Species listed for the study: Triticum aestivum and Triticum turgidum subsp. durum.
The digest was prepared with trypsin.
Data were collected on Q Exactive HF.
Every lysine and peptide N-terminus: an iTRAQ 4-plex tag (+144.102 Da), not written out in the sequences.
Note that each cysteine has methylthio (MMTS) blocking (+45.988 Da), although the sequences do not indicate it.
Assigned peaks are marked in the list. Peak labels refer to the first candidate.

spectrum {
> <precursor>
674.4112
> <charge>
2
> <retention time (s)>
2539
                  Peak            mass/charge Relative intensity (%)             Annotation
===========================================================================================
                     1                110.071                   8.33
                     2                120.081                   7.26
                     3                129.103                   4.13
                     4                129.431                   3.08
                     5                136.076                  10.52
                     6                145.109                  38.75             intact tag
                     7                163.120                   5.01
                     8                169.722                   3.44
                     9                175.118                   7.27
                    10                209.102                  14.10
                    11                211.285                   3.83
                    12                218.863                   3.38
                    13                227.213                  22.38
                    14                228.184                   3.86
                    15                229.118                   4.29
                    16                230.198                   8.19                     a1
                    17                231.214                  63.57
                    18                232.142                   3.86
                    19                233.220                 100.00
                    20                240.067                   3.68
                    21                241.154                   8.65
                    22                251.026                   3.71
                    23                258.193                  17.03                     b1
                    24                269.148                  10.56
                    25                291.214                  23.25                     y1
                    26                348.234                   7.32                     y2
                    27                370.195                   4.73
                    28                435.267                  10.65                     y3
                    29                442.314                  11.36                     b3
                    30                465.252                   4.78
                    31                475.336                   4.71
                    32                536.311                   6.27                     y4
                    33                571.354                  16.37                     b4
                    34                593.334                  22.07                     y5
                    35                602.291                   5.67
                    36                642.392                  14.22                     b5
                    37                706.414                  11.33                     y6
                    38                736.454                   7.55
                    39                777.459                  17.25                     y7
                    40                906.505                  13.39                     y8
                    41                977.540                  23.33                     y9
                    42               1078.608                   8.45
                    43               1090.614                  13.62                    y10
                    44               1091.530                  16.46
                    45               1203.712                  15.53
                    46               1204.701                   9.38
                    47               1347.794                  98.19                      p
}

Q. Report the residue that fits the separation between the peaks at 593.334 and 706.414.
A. The spacing comes out at 113.080. That corresponds to leucine or isoleucine (L/I), residue mass 113.084.

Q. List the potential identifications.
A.
1) LLAEALGTSGK [0.99]

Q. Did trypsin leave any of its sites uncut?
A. None.